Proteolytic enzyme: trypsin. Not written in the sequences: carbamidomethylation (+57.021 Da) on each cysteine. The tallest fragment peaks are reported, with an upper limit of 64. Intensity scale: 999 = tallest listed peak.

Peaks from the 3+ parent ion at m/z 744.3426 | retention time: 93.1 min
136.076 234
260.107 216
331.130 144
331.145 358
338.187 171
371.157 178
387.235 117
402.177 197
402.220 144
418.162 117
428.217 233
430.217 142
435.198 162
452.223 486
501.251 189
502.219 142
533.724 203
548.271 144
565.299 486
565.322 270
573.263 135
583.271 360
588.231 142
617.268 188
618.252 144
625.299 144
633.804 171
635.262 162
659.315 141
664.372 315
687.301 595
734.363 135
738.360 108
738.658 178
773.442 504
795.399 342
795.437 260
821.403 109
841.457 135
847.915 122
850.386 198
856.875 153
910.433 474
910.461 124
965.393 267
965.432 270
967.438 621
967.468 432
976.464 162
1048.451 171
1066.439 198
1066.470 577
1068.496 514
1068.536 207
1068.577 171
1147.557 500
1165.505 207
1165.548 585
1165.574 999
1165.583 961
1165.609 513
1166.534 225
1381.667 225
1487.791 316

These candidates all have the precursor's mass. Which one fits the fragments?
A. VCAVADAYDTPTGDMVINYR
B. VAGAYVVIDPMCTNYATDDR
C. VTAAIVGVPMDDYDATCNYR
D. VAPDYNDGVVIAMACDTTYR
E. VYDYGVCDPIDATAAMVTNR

Chosen: A (VCAVADAYDTPTGDMVINYR).

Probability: 99%
Fragment ions: 1165.574 = y10, 687.301 = b7, 1066.470 = y19++, 1068.496 = y9, 1147.557 = y10-H2O, 452.223 = y3, 565.299 = y4, 910.433 = y7, 967.468 = y8, 331.145 = b3, 664.372 = y5, 965.393 = b9, 136.076 = imm. Y, 1381.667 = y12, 260.107 = b2, 850.386 = b8, 1066.439 = b10, 402.177 = int. CAVA, 501.251 = b5, 371.157 = int. PTGD, 738.658 = precursor-NH3+++, 338.187 = y2, 633.804 = y11++, 1048.451 = b10-H2O, 435.198 = y3-NH3, 856.875 = y15-H2O++, 625.299 = y11-NH3++, 430.217 = b4, 659.315 = a7